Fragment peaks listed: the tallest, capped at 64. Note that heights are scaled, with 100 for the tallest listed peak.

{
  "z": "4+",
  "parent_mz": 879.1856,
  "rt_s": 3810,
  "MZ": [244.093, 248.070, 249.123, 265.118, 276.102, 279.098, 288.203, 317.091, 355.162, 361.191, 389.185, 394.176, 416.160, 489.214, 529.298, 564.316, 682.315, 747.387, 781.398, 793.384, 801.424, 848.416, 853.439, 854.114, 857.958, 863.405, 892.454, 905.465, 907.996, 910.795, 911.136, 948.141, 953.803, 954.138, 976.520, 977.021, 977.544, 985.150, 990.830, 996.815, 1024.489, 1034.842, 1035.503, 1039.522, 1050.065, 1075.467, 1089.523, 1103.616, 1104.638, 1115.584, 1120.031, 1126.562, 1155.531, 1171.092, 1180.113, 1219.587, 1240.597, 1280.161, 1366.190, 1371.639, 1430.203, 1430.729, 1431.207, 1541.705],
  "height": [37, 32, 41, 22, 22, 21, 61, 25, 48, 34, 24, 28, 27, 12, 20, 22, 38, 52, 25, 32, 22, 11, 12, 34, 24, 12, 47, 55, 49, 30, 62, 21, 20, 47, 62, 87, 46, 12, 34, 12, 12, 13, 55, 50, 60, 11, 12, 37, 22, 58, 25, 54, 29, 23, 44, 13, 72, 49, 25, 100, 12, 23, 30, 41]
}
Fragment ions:
- 288.203: y_2
- 1103.616: y_9
- 907.996: y_15(2+)
- 976.520: y_16(2+)
- 1050.065: y_17(2+)
- 1115.584: y_18(2+)
- 853.439: y_21(3+)
- 910.795: y_23(3+)
- 1430.203: y_24(2+)
- 953.803: y_24(3+)
- 1034.842: y_26(3+)
- 249.123: b_2
- 1171.092: y_19-17(2+)
- 394.176: b_3-18
- 911.136: y_23(3+) 13C
- 954.138: y_24(3+) 13C
- 977.021: y_16(2+) 13C
First choice: FTYDQEGDSLQMFHTLERPDQAFQIVELR
Confidence: probable
Calculated monoisotopic mass: 3512.6671 Da
Bonds covered: 11 of 28
Protein match: SUN domain-containing protein 1 (Sun1, Q9D666)
Taxon: Mus musculus
Residues whose order the peaks leave open: F1-T2, D4-Q5, G7-D8, S9-Q11, T15-D20, Q21-E27, L28-R29

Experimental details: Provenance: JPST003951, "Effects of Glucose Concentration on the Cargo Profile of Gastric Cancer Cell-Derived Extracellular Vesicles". Species sampled: Mus musculus. EVs isolated from conditioned media of GAN-KP cells; proteins analysed by LC-MS/MS on a Q Exactive and searched against SwissProt Mus musculus. Conditions of this sample: strain: GAN-KP gastric cancer cells; material: extracellular vesicles from conditioned medium. The protein sample was treated with trypsin for digestion. Spectrometer: Q Exactive.